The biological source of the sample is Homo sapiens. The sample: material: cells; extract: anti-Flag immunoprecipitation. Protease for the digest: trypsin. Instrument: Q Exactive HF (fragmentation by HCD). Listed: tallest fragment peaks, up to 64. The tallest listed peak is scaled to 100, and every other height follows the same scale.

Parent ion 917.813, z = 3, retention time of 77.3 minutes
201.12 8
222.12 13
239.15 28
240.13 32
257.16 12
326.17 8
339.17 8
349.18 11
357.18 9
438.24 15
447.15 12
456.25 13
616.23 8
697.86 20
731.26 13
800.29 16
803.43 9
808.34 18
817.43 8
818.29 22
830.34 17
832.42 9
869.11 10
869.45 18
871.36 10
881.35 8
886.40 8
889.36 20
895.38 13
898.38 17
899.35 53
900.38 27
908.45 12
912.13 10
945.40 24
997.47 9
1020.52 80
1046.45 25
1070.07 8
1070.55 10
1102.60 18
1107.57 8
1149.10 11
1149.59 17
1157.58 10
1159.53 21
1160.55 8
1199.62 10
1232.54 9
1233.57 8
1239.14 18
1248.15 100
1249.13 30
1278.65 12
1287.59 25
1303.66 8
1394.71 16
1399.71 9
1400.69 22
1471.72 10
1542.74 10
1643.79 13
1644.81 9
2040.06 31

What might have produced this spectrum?
KQPTGTVPLSVTAALQLTHSQEDSSR, probability 0.99

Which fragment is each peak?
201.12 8 TV internal
222.12 13 ?
239.15 28 b2-H2O
240.13 32 b2-NH3
257.16 12 b2
326.17 8 ?
339.17 8 ?
349.18 11 y3
357.18 9 PTGT internal
438.24 15 b4-NH3
447.15 12 ?
456.25 13 PTGTV internal
616.23 8 ?
697.86 20 ?
731.26 13 ?
800.29 16 ?
803.43 9 ?
808.34 18 y7
817.43 8 ?
818.29 22 ?
830.34 17 ?
832.42 9 ?
869.11 10 ?
869.45 18 ?
871.36 10 ?
881.35 8 ?
886.40 8 ?
889.36 20 ?
895.38 13 ?
898.38 17 ?
899.35 53 ?
900.38 27 ?
908.45 12 ?
912.13 10 precursor-NH3(3+)
945.40 24 y8
997.47 9 ?
1020.52 80 y19(2+)
1046.45 25 y9
1070.07 8 y20(2+)
1070.55 10 ?
1102.60 18 ?
1107.57 8 ?
1149.10 11 y22(2+)
1149.59 17 ?
1157.58 10 ?
1159.53 21 y10
1160.55 8 ?
1199.62 10 y23(2+)
1232.54 9 ?
1233.57 8 ?
1239.14 18 y24-H2O(2+)
1248.15 100 y24(2+)
1249.13 30 ?
1278.65 12 ?
1287.59 25 y11
1303.66 8 y25-NH3(2+)
1394.71 16 ?
1399.71 9 ?
1400.69 22 y12
1471.72 10 y13
1542.74 10 y14
1643.79 13 y15
1644.81 9 ?
2040.06 31 y19